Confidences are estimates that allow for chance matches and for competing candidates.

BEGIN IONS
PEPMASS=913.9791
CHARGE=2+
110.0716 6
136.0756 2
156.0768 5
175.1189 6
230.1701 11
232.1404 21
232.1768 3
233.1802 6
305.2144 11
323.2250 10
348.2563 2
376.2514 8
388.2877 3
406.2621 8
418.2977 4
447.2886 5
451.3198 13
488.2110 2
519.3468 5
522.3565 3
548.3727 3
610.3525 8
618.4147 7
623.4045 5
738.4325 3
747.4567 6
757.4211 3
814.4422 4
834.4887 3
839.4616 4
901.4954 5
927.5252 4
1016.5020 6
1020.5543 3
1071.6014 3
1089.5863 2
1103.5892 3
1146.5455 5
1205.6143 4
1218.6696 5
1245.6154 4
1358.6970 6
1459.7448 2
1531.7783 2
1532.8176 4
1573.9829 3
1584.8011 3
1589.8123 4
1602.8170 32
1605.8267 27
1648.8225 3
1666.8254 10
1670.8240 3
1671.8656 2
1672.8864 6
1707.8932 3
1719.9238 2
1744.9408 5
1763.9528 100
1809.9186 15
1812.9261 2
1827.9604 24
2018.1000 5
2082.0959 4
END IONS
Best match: [+304.2071]-TLVESGEM[+15.9949]ILSDGR
How sure: 90%
Other contenders: none found
Molecular formula: C70[13C]7H132N18[15N]2O28S; Error: +1.1 ppm; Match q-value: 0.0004; Source protein: von Willebrand factor A domain-containing protein 8 (VWA8, A0A9F2NQF7); Position in protein: 766-779
Assignments: 175.1189 (y1 +R); 232.1404 (y2 +G); 406.2621 (b1 +[+304.2071]-T); 519.3468 (b2 +L); 618.4147 (b3 +V); 747.4567 (b4 +E); 834.4887 (b5 +S); 1020.5543 (b7 +GE); 1016.5020 (y10-CH4SO); 1103.5892 (b8-CH4SO); 305.2144 (tag ion)

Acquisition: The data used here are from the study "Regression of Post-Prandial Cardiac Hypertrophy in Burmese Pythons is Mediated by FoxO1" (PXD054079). Sample origin: Python bivittatus. The digestion used trypsin. The experiment used Q Exactive HF-X as its mass spectrometer. Multiply charged fragments may be listed at their singly charged m/z, since the data were charge-deconvoluted.